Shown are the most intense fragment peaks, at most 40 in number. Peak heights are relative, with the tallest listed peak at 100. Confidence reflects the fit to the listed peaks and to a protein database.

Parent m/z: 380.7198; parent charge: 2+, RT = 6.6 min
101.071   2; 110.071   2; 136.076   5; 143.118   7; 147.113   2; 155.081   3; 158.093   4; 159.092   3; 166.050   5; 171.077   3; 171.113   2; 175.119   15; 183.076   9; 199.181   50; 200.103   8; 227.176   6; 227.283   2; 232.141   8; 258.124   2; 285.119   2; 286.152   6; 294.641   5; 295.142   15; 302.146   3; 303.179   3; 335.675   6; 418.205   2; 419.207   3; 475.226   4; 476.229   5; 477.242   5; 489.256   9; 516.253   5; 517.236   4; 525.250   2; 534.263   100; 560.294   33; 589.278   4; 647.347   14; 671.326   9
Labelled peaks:
143.118 → internal IG-CO
158.093 → y1-NH3
171.113 → internal IG
175.119 → y1
199.181 → a2
227.176 → b2
232.141 → y2
302.146 → y3-NH3
477.242 → y5
516.253 → y6-H2O
517.236 → y6-NH3
534.263 → y6
647.347 → y7
Call: LIGGTSGR (99%)
PTMs: none; Theoretical neutral mass: 759.4239 Da; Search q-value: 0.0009; Residues the ladder does not order: G4-S6

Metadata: Proteins were digested with trypsin. The peptide ions were fragmented by HCD.